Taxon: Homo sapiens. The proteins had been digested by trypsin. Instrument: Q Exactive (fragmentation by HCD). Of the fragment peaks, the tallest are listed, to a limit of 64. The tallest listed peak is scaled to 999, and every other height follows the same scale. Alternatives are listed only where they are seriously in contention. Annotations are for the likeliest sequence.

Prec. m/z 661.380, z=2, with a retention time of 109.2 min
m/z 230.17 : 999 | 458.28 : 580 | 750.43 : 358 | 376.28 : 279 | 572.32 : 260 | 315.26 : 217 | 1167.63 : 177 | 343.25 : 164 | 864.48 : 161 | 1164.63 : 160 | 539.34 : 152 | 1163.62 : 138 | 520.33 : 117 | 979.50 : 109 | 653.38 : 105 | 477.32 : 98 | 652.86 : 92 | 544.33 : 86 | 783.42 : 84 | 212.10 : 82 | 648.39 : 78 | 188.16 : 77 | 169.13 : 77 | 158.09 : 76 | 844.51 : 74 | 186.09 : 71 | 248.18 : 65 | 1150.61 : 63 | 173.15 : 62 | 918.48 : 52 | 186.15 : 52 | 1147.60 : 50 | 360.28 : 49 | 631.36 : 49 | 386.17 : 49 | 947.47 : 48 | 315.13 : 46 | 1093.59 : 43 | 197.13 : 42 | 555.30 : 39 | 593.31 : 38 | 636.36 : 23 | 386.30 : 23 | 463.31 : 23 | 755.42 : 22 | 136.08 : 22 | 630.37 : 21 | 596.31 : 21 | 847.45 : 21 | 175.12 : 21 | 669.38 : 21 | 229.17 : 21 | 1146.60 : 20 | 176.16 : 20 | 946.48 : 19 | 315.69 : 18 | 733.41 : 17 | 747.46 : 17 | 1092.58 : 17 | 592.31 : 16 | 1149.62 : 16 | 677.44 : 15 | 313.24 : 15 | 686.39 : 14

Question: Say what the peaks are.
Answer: 136.08 [Y immonium] | 212.10 [internal-NP] | 230.17 [intact tag] | 315.26 [a1] | 343.25 [b1] | 376.28 [y1] | 458.28 [b2] | 539.34 [y2] | 544.33 [a3] | 555.30 [b3-17] | 572.32 [b3] | 636.36 [y3-17] | 652.86 [parent-17(2+)] | 653.38 [y3] | 669.38 [b4] | 733.41 [y4-17] | 750.43 [y4] | 755.42 [a5] | 783.42 [b5] | 847.45 [y5-17] | 864.48 [y5] | 918.48 [a6] | 946.48 [b6] | 979.50 [y6]

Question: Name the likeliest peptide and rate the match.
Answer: (tmt)-IDNPNYK(tmt)
Match probability: 99%
Also possible: nothing close

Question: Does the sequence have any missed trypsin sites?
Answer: Zero missed sites.

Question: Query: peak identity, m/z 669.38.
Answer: The annotation at m/z 669.38 is b4, which stands for the first 4 residues (IDNP), charge 1+.

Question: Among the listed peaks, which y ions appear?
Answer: y1, y2, y3, y4, y5 and y6.

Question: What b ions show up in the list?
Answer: b1, b2, b3, b4, b5 and b6.